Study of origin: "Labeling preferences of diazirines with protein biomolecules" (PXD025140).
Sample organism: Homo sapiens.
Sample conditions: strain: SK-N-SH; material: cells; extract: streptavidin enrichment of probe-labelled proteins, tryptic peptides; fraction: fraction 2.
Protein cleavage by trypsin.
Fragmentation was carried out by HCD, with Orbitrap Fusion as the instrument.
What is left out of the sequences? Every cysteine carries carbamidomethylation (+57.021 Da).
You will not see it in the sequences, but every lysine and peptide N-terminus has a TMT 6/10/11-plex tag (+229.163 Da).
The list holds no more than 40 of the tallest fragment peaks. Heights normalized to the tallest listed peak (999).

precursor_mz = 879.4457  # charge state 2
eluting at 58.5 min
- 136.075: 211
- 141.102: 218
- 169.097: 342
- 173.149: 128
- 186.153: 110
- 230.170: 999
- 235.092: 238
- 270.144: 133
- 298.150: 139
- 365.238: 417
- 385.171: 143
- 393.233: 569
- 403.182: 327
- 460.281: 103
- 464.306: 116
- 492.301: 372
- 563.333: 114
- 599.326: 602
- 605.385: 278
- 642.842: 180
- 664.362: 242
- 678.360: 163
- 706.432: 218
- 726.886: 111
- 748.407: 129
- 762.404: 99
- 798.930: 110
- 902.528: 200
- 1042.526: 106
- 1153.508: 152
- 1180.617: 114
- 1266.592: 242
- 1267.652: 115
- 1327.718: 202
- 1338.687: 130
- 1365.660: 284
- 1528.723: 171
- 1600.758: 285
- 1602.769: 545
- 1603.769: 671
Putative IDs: {"YVLTGRYDSAPATD": "near certain"}
Modifications: only the fixed ones
Monoisotopic mass: 1756.8835 Da
Precursor error: -3.8 ppm
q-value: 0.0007
Taxon: Streptomyces avidinii
Specificity: one end was not made by the enzyme
Peak assignments: 230.170 = intact tag, 599.326 = b(8)^2, 393.233 = b(1), 365.238 = a(1), 492.301 = b(2), 169.097 = int. AP, 403.182 = y(4), 1365.660 = y(13), 605.385 = b(3), 1266.592 = y(12), 235.092 = y(2), 141.102 = int. AP-CO, 706.432 = b(4), 136.075 = imm Y, 902.528 = b(6)-NH3, 642.842 = b(9)^2, 678.360 = b(10)^2, 1153.508 = y(11), 385.171 = y(4)-H2O, 270.144 = int. PAT, 1338.687 = b(10)-NH3, 464.306 = a(2), 1267.652 = b(9)-NH3, 1180.617 = b(8)-NH3, 726.886 = b(11)^2, 762.404 = b(12)^2